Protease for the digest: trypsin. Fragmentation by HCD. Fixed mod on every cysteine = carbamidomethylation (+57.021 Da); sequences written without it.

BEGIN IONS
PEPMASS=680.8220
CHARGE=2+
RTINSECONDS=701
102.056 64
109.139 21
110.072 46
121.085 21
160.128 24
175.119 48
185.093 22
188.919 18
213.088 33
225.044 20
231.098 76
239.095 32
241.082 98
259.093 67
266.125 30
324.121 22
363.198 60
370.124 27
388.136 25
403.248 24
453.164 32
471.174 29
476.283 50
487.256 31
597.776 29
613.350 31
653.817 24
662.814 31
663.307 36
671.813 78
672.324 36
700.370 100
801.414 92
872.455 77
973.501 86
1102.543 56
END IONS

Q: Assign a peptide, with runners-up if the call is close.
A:
#1 EEETATSHITSR - 99%

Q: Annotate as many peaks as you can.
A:
700.370  y6
241.082  b2-H2O
801.414  y7
973.501  y9
671.813  parent-H2O^2+
872.455  y8
231.098  a2
259.093  b2
102.056  a1
363.198  y3
1102.543  y10
476.283  y4
175.119  y1
110.072  immonium H
613.350  y5
487.256  y9^2+
471.174  b4-H2O
370.124  b3-H2O
388.136  b3

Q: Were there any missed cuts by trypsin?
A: None were missed.